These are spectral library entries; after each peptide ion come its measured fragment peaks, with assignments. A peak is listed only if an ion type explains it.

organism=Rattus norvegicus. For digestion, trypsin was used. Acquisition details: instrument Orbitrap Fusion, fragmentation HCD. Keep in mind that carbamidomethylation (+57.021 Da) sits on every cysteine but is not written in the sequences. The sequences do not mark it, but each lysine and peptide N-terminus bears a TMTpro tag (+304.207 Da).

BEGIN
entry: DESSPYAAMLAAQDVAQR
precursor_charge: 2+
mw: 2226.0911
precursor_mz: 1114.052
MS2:
mz 473.283; int 100; id y4 | mz 420.241; int 53; id b1 | mz 723.348; int 52; id b4 | mz 1504.757; int 46; id y14 | mz 636.316; int 34; id b3 |
mz 175.119; int 33; id y1 | mz 549.284; int 32; id b2 | mz 858.442; int 30; id y8 | mz 1054.501; int 23; id b7 | mz 1125.538; int 22; id b8 |
mz 1102.567; int 21; id y10 | mz 695.353; int 21; id y13-H2O++ | mz 983.465; int 20; id b6 | mz 787.406; int 19; id y7 | mz 1173.605; int 19; id y11 |
mz 1244.643; int 19; id y12 | mz 1807.866; int 17; id y17 | mz 705.337; int 16; id b4-H2O | mz 1678.821; int 16; id y16 | mz 971.527; int 16; id y9 |
mz 1256.579; int 15; id b9 | mz 305.214; int 14; id whole tag | mz 1591.788; int 13; id y15 | mz 374.215; int 12; id y3 | mz 1369.664; int 12; id b10 |
mz 521.289; int 11; id a2 | mz 1105.046; int 11; id prec-H2O++ | mz 588.310; int 11; id y5 | mz 955.468; int 9; id a6 | mz 608.321; int 9; id a3 |
mz 332.160; int 8; id internal-PYA | mz 286.151; int 8; id y2-NH3
END
Match confidence: 99%

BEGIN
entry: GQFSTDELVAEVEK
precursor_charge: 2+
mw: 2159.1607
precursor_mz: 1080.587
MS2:
mz 451.320; int 100; id y1 | mz 1069.512; int 70; id b7 | mz 1182.596; int 59; id b8 | mz 580.362; int 57; id y2 | mz 879.510; int 56; id y5 |
mz 940.469; int 52; id b6 | mz 490.294; int 51; id b2 | mz 305.214; int 49; id whole tag | mz 679.431; int 45; id y3 | mz 1281.664; int 43; id b9 |
mz 808.473; int 34; id y4 | mz 362.236; int 33; id b1 | mz 637.363; int 30; id b3 | mz 724.395; int 27; id b4 | mz 978.578; int 22; id y6 |
mz 1481.744; int 22; id b11 | mz 609.368; int 20; id a3 | mz 1352.702; int 19; id b10 | mz 462.299; int 18; id a2 | mz 1220.705; int 16; id y8 |
mz 1091.664; int 14; id y7 | mz 825.442; int 14; id b5 | mz 562.352; int 12; id y2-H2O | mz 1154.600; int 11; id a8 | mz 1072.080; int 10; id prec-NH3++ |
mz 1041.517; int 8; id a7
END
Match confidence: 99%

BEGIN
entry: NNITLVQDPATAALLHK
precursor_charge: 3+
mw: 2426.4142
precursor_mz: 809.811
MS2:
mz 588.379; int 100; id y2 | mz 451.320; int 88; id y1 | mz 860.516; int 57; id b5 | mz 1202.669; int 49; id b8 | mz 747.432; int 45; id b4 |
mz 294.693; int 44; id y2++ | mz 959.584; int 43; id b6 | mz 701.463; int 38; id y3 | mz 646.384; int 35; id b3 | mz 533.300; int 32; id b2 |
mz 252.134; int 30; id internal-PAT-H2O | mz 729.421; int 20; id b4-H2O | mz 305.214; int 19; id whole tag | mz 814.547; int 19; id y4 | mz 1087.643; int 18; id b7 |
mz 613.383; int 17; id y9++ | mz 885.584; int 17; id y5 | mz 1225.759; int 15; id y9 | mz 270.145; int 14; id internal-PAT | mz 412.219; int 14; id internal-PATAA |
mz 842.504; int 12; id b5-H2O | mz 343.161; int 12; id internal-VQD | mz 419.258; int 12; id b1 | mz 618.389; int 12; id a3 | mz 244.093; int 12; id internal-QD |
mz 956.621; int 12; id y6 | mz 351.235; int 8; id y3++ | mz 1057.669; int 8; id y7 | mz 525.303; int 8; id internal-PATAAL | mz 341.182; int 7; id internal-PATA |
mz 169.097; int 7; id internal-PA
END
Match confidence: 99%

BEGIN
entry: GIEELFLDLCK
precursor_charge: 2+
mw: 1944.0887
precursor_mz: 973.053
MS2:
mz 733.405; int 100; id b4 | mz 451.320; int 88; id y1 | mz 362.236; int 81; id b1 | mz 846.489; int 77; id b5 | mz 724.435; int 68; id y3 |
mz 604.363; int 59; id b3 | mz 993.557; int 57; id b6 | mz 611.351; int 57; id y2 | mz 305.215; int 54; id whole tag | mz 475.320; int 50; id b2 |
mz 1221.669; int 43; id b8 | mz 839.462; int 33; id y4 | mz 447.325; int 32; id a2 | mz 952.545; int 31; id y5 | mz 705.410; int 19; id a4 |
mz 1099.614; int 17; id y6 | mz 1106.642; int 14; id b7 | mz 966.566; int 14; id a6 M+1 | mz 576.368; int 12; id a3 | mz 120.081; int 12; id F immonium |
mz 965.562; int 12; id a6 | mz 818.495; int 11; id a5 | mz 372.176; int 8; id internal-IEE
END
Match confidence: 99%